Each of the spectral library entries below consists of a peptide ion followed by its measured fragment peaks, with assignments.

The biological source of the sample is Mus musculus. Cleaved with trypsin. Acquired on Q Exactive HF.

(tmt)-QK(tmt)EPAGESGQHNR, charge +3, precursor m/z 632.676
110.072:54 [immonium H]
112.087:11 [immonium R-17]
136.076:13
158.093:6 [y1-17]
173.150:12
175.119:56 [y1]
176.160:10
230.171:100 [tag ion]
250.118:18
330.235:11 [a1]
344.249:5
358.228:14 [b1]
376.275:19
408.772:23
422.769:29 [b3^2]
426.221:9 [y3]
447.314:9
492.817:11
517.246:9
522.288:6
589.353:5
591.359:7
599.848:12 [b7^2]
600.859:12
680.386:10
690.410:5
698.334:20 [y6]
735.902:10 [b10^2]
861.441:5
869.442:13
869.950:17
870.952:27
884.397:12 [y8]
955.436:10 [y9]
986.418:14
1035.464:6 [y10-17]
1052.489:46 [y10]
1579.750:5
1581.758:11
1585.777:13
Match confidence: 0.99

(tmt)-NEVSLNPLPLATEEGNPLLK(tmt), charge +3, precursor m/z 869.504
110.072:5
120.081:11
173.129:5 [int. SL-28]
183.149:35 [int. PL-28]
201.124:5 [int. SL]
211.145:25 [int. PL]
213.087:5 [int. TE-18]
228.135:6 [int. LN]
230.171:37 [tag ion]
231.098:5 [int. TE]
241.064:4
282.182:13 [int. PLA]
321.177:5
339.183:4
344.214:6 [b1]
365.219:7
376.276:50 [y1]
377.718:5
445.262:6 [a2]
453.144:7
473.257:25 [b2]
489.361:28 [y2]
492.273:8
544.331:4 [a3]
572.326:29 [b3]
602.445:7 [y3]
616.351:6
641.348:19 [b4-18]
659.358:45 [b4]
699.498:54 [y4]
744.448:8 [a5]
754.432:9 [b5-18]
772.442:34 [b5]
813.544:5 [y5]
858.490:10 [a6]
886.485:100 [b6]
983.537:9 [b7]
999.607:6 [y7]
1068.625:6 [a8]
1096.623:12 [b8]
Match confidence: 0.99

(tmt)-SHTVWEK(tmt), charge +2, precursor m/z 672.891
110.072:17 [immonium H]
143.082:11
171.077:48
173.150:9
175.119:17
176.160:8
188.103:16
188.160:10
230.171:100 [tag ion]
242.114:8
256.166:13
284.161:11
289.208:11 [a1]
299.135:8
317.202:27 [b1]
376.276:36 [y1]
399.200:17
416.226:7
426.267:12 [a2]
430.287:7
454.262:18 [b2]
473.329:24
505.319:17 [y2]
511.284:12
537.300:8 [b3-18]
555.310:20 [b3]
600.349:11
626.383:7 [a4]
636.368:7 [b4-18]
654.378:17 [b4]
691.399:31 [y3]
733.364:19
746.390:9
790.467:12 [y4]
861.422:14
891.516:11 [y5]
932.460:16
933.463:17
1187.644:11
1190.652:8
Match confidence: 0.99

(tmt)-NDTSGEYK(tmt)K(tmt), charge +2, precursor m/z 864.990
155.126:9
156.123:8
158.136:6
159.133:5
173.150:8
175.119:8
176.160:10
186.153:6
188.160:8
214.284:6
230.171:100 [tag ion]
316.218:6 [a1]
344.214:14 [b1]
376.276:24 [y1]
387.256:6
459.241:45 [b2]
560.289:9 [b3]
635.876:9 [y7^2]
647.320:6 [b4]
676.901:21
704.339:5 [b5]
733.536:13 [y2]
833.384:16 [b6]
855.988:9 [p-18^2]
856.485:13 [p-17^2]
896.599:11 [y3]
996.447:10 [b7]
1082.662:8 [y5]
1113.616:5
1169.700:12 [y6]
1270.744:16 [y7]
1385.767:7 [y8]
1499.826:8
1553.825:6
1554.826:8
1556.834:6
1570.854:20
1571.849:40
1573.858:25
1574.858:31
Match confidence: 0.99

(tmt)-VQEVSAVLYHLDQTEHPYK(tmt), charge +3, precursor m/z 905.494
110.072:81 [immonium H]
136.076:20 [immonium Y]
223.155:4 [int. HL-28]
230.170:46 [tag ion]
235.119:4 [int. HP]
251.151:7 [int. HL]
267.109:3 [int. EH]
301.130:9 [int. YH]
301.244:10 [a1]
329.239:13 [b1]
348.166:4
366.178:6 [int. HLD]
376.276:38 [y1]
377.719:7
380.172:5
413.238:11
414.214:6 [int. LYH]
457.298:12 [b2]
471.777:7
539.340:19 [y2]
558.346:6 [a3]
586.341:24 [b3]
636.393:100 [y3]
678.882:4
685.410:16 [b4]
724.327:5
754.429:7 [b5-18]
755.441:10 [y4-18]
772.442:23 [b5]
792.438:5 [b12^2]
815.482:4 [a6]
825.468:11 [b6-18]
843.479:50 [b6]
902.495:4 [y5]
914.549:4 [a7]
942.547:53 [b7]
1003.544:5 [y6]
1055.632:39 [b8]
1218.694:16 [b9]
1246.630:5 [y8]
Match confidence: 0.99